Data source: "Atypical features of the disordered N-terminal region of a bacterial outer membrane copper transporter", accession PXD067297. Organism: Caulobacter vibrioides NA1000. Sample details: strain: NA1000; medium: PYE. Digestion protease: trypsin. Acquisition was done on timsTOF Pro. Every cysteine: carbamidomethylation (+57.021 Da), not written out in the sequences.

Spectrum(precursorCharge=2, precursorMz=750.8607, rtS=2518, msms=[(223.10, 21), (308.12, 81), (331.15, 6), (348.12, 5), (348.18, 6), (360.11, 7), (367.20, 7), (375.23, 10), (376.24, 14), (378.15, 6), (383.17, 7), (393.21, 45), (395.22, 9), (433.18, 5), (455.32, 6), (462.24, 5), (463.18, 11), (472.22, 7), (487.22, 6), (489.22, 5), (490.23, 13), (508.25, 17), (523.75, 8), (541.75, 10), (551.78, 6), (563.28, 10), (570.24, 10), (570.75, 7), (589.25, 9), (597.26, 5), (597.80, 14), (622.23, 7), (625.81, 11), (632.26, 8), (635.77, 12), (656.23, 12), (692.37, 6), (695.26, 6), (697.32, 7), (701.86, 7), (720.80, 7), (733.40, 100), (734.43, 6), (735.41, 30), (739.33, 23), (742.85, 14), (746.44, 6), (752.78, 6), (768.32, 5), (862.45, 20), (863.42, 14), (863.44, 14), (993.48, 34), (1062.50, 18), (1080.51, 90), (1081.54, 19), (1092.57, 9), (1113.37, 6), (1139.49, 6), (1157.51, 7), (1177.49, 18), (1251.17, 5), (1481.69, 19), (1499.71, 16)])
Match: SYGISMEPNFSIR, probability 99%
Formula: C66H101N17O21S; Error: -0.7 ppm; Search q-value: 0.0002; Organism: Caulobacter vibrioides; Peptide ends: one end was not made by the enzyme; Residues whose order the peaks leave open: S1-Y2, P8-F10, S11-R13
Fragment assignments: 223.10 = a(2), 308.12 = b(3), 367.20 = y(6)^2, 375.23 = y(3), 490.23 = b(5)-H2O, 508.25 = b(5), 625.81 = y(11)^2, 733.40 = y(6), 768.32 = b(7), 862.45 = y(7), 993.48 = y(8), 1062.50 = y(9)-H2O, 1080.51 = y(9)